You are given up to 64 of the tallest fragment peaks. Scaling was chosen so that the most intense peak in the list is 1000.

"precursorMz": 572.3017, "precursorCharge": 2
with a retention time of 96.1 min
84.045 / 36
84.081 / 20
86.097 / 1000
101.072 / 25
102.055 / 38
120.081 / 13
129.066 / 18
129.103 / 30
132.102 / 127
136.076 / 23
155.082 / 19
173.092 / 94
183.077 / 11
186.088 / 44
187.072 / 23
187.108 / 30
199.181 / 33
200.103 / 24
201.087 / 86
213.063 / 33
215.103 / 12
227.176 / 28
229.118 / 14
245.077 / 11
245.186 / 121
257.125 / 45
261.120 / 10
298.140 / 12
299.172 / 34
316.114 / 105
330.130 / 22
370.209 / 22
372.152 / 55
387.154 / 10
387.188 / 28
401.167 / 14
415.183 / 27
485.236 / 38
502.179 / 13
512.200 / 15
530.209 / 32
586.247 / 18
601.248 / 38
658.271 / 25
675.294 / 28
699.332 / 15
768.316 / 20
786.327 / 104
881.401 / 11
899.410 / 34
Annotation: imm. E-H2O = 84.045 | imm. L/I = 86.097 | imm. Q = 101.072 | imm. E = 102.055 | internal AG = 129.066 | y1 = 132.102 | a2 = 173.092 | b2-H2O = 183.077 | internal GQ = 186.088 | internal DA = 187.072 | internal DV-CO = 187.108 | b2 = 201.087 | internal DV = 215.103 | y2-H2O = 227.176 | internal ED = 245.077 | y2 = 245.186 | internal AGQ = 257.125 | internal GQI = 299.172 | b3 = 316.114 | internal DVD = 330.130 | internal AGQI = 370.209 | internal DAGQ = 372.152 | a4 = 387.188 | internal DVDA = 401.167 | b4 = 415.183 | b5-H2O = 512.200 | b5 = 530.209 | b6 = 601.248 | b7 = 658.271 | b8-H2O = 768.316 | b8 = 786.327 | b9-H2O = 881.401 | b9 = 899.410
Assignment: AEDVDAGQIIL (0.99)
PTMs: none | Elemental formula: C49H82N12O19 | Calculated mass: 1142.5819 Da | Error: +6.1 ppm | Share of listed intensity explained: 87% | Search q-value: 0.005 | From protein: Trifunctional purine biosynthetic protein adenosine-3 (GART, P22102) | Species: Homo sapiens | Precursor neutral mass: 1142.589 Da

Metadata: Sample source (organism): Homo sapiens. HLA-I complexes immunoprecipitated with cross-linked W6/32 antibody from 10^8 cells, C18 desalting, iRT spike-in; Easy-nLC 1200 with 450 mm C18 column, 120 min gradient, Q Exactive HF-X, DDA Top20 and DIA. The samples were not digested with a protease. The technique used to fragment the peptides was HCD.